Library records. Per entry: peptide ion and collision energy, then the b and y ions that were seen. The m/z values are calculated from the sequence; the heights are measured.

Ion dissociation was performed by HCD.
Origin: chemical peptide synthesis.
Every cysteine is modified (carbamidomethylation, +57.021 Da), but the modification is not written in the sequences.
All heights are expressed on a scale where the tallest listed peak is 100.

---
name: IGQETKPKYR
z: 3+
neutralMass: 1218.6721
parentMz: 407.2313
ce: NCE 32
MZ: [171.113, 175.119, 282.169, 299.171, 338.182, 346.216, 396.740, 461.261, 466.277, 525.291, 553.801, 563.330, 657.357, 691.425, 792.473, 921.515]
intensity: [9, 15, 7, 2, 8, 6, 10, 8, 8, 4, 82, 100, 2, 15, 23, 24]
annotation: ["b2", "y1", "y4++", "b3", "y2", "y5++", "y6++", "y7++", "y3", "y8++", "y9++", "y4", "b6", "y5", "y6", "y7"]

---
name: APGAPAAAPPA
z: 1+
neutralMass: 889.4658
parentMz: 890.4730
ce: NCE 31
MZ: [169.097, 187.108, 226.119, 284.160, 297.156, 355.198, 394.208, 465.246, 536.283, 594.325, 607.320, 704.373]
intensity: [9, 13, 13, 100, 20, 5, 21, 30, 51, 9, 66, 5]
annotation: ["b2", "y2", "b3", "y3", "b4", "y4", "b5", "b6", "b7", "y7", "b8", "b9"]

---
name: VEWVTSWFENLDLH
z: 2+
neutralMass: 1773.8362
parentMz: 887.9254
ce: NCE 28
MZ: [156.077, 229.118, 269.161, 384.188, 415.198, 497.272, 514.266, 611.315, 615.314, 740.357, 773.870, 887.426, 888.425, 1073.505, 1160.537, 1261.585, 1360.653, 1546.733]
intensity: [22, 15, 12, 10, 34, 4, 10, 6, 6, 10, 8, 100, 39, 33, 27, 41, 14, 5]
annotation: ["y1", "b2", "y2", "y3", "b3", "y4", "b4", "y5", "b5", "y6", "y12++", "y7", "b7", "y8", "y9", "y10", "y11", "y12"]